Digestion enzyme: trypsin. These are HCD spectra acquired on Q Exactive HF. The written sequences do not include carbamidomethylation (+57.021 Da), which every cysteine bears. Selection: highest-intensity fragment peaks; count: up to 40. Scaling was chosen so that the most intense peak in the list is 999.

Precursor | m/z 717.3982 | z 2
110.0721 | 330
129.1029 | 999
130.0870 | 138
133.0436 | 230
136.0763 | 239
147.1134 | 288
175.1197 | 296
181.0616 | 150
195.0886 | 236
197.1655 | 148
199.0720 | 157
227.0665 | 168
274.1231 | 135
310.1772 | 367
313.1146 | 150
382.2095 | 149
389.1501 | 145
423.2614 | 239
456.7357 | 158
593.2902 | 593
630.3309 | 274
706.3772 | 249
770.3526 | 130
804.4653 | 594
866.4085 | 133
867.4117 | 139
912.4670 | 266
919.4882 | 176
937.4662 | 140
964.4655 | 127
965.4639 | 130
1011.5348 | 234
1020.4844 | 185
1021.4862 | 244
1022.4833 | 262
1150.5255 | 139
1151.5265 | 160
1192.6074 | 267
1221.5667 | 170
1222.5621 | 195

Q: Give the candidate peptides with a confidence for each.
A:
#1 KICLDPNAVLYK	secure, 99%

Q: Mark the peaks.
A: 147.1134 y1, 310.1772 y2, 423.2614 y3, 804.4653 y7, 919.4882 y8, 1192.6074 y10, 630.3309 b5, 912.4670 b8, 456.7357 b8^2, 1011.5348 b9, 129.1029 y1-18, 130.0870 y1-17, 382.2095 int PNAV, 389.1501 int CLD, 133.0436 Imm-C(cam), 136.0763 Imm-Y
Looks chimeric with: EDSCQLGHAEGPCLGMVMR, 3+, precursor 716.31. Ions: 175.1197 y1, 593.2902 y5, 706.3772 y6, 866.4085 y7, 1020.4844 y9